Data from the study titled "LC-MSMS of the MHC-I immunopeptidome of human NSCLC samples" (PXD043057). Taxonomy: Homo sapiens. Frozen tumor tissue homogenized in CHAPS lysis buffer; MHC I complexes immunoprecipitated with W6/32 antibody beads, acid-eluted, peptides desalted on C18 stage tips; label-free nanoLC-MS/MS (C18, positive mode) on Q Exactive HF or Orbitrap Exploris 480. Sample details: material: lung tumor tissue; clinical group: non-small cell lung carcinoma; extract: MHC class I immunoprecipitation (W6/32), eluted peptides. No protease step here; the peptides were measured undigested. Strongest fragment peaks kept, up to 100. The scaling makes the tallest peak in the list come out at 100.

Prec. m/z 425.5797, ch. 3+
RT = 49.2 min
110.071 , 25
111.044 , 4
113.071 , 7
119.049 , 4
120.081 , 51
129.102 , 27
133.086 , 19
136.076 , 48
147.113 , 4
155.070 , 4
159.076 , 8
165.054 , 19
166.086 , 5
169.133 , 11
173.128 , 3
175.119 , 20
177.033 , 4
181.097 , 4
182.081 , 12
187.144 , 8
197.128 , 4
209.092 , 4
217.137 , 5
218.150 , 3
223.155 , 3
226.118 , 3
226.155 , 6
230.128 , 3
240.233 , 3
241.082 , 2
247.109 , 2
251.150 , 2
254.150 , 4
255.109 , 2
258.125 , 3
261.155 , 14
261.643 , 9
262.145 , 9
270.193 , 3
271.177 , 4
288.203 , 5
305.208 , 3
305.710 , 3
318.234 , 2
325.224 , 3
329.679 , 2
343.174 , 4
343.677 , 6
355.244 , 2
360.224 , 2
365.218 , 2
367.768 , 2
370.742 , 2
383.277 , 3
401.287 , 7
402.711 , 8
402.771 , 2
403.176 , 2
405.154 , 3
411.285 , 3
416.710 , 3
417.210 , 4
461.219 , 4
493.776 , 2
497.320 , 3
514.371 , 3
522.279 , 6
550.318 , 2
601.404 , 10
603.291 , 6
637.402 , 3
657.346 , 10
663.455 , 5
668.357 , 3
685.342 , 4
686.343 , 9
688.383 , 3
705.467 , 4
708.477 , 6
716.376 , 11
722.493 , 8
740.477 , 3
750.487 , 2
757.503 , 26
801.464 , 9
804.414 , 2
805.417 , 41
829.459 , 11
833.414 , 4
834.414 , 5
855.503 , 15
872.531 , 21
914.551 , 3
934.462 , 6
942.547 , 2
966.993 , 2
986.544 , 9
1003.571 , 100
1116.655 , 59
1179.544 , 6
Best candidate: GTIMDRSIILR 99%
Precursor error: -0.3 ppm
Backbone bonds with an ion: 9 of 10
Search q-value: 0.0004
Source protein: Ubiquitin conjugation factor E4 B (UBE4B, O95155)
Organism: Homo sapiens
Identified fragments: 175.12 -> y1, 288.20 -> y2, 401.29 -> y3, 514.37 -> y4, 601.40 -> y5, 757.50 -> y6, 872.53 -> y7, 1003.57 -> y8, 1116.66 -> y9, 159.08 -> b2, 270.19 -> y2-18, 271.18 -> y2-17, 383.28 -> y3-18, 740.48 -> y6-17, 370.74 -> y6-17^2, 855.50 -> y7-17, 986.54 -> y8-17, 493.78 -> y8-17^2, 550.32 -> y9-17^2, 254.15 -> b3-18, 403.18 -> internal MDR